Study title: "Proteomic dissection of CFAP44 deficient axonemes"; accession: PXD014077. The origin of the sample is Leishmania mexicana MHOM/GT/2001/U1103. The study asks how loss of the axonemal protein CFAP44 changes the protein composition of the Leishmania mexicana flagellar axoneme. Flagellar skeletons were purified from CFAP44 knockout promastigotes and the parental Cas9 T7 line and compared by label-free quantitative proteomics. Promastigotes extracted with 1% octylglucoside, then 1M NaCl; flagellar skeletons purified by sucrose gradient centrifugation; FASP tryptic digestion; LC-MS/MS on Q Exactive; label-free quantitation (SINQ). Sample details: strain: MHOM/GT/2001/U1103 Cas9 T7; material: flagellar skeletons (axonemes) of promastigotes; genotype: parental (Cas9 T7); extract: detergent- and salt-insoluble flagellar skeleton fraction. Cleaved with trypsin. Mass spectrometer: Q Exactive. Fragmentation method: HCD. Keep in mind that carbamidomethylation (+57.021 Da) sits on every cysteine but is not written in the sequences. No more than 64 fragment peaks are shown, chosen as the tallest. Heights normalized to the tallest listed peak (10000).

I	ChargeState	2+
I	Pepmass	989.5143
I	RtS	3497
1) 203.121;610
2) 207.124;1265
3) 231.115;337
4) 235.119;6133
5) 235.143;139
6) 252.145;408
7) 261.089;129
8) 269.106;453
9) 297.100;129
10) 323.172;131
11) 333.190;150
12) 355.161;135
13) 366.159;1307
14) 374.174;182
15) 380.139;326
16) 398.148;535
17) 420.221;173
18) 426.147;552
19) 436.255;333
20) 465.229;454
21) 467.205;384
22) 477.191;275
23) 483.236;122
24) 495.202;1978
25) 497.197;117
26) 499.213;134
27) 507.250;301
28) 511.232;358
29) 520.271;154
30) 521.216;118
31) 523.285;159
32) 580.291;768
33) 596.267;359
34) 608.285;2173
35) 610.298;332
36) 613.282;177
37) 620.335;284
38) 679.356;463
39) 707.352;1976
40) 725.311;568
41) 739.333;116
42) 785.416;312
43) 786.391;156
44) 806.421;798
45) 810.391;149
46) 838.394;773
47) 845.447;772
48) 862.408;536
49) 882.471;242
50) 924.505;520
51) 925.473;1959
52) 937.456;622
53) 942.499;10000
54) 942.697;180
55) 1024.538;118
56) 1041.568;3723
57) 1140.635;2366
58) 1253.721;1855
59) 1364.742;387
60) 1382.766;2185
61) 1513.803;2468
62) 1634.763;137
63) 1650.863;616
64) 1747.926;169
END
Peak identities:
* 420.221 = y4
* 507.250 = y5 +S
* 620.335 = y6 +L
* 845.447 = y8 +PQ
* 942.499 = y9 +P
* 1041.568 = y10 +V
* 1140.635 = y11 +V
* 1253.721 = y12 +L
* 1382.766 = y13 +E
* 1513.803 = y14 +M
* 1650.863 = y15 +H
* 1747.926 = y16 +P
* 231.115 = b2 +MV
* 465.229 = b4 +PH
* 596.267 = b5 +M
* 725.311 = b6 +E
* 838.394 = b7 +L
* 937.456 = b8 +V
* 925.473 = y9-NH3
* 1024.538 = y10-NH3
* 1364.742 = y13-H2O
* 203.121 = a2
* 207.124 = int PH-CO
* 235.119 = int PH
* 261.089 = int ME
* 269.106 = int HM
* 323.172 = int PPQ
* 366.159 = int PHM
* 374.174 = int MEL
* 380.139 = int HME-H2O
* 398.148 = int HME
* 436.255 = int PPQL
* 495.202 = int PHME
* 511.232 = int HMEL
* 523.285 = int PPQLS
* 608.285 = int PHMEL
* 707.352 = int PHMELV
Matches:
  MVPHMELVVPPQLSGSTR - 99%
Mods: none | Calculated monoisotopic mass: 1977.0176 Da | Precursor error: -1.8 ppm | Bond coverage: 12 of 17 | Protein: Phosphatidylinositol 4-phosphate 5-kinase (LMXM_05_1080, E9AKL5) | Residues: 413-430 | Protein's organism: Leishmania mexicana